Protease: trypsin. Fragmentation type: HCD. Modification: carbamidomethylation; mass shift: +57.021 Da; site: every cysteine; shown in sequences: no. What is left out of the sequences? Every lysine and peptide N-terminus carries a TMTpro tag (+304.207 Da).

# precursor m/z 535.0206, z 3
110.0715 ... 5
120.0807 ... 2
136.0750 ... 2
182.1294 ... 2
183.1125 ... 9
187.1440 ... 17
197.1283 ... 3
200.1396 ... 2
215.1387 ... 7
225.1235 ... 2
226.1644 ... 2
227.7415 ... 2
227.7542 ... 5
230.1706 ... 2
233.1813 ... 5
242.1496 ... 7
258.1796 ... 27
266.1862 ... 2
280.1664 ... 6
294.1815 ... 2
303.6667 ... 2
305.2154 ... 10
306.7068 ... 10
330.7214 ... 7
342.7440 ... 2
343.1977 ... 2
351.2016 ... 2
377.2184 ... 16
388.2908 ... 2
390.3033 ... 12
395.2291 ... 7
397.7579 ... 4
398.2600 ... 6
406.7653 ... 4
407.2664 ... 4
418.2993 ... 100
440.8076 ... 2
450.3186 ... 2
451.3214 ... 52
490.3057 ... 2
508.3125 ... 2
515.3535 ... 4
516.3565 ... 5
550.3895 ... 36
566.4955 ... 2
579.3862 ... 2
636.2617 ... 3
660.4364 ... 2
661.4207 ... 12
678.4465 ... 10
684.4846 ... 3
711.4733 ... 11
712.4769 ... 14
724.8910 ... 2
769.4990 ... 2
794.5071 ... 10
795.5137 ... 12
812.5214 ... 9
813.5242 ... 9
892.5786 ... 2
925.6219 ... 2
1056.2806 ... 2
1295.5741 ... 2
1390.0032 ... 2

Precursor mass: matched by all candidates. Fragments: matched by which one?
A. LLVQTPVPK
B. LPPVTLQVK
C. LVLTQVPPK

B, peptide LPPVTLQVK. Matches (b and y ions) = 3 for A, 9 for B and 3 for C.

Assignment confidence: secure
Peak labels: [(187.14, "int TL-CO"), (197.13, "int PV"), (215.14, "int TL"), (226.16, "y1++"), (242.15, "int LQ"), (294.18, "int PPV"), (305.22, "tag ion"), (343.20, "int TLQ"), (390.30, "a1"), (395.23, "int PPVT"), (418.30, "b1"), (451.32, "y1"), (508.31, "int PPVTL"), (515.35, "b2"), (550.39, "y2"), (660.44, "y3-H2O"), (661.42, "y3-NH3"), (678.45, "y3"), (711.47, "b4"), (794.51, "b5-H2O"), (812.52, "b5"), (892.58, "y5")]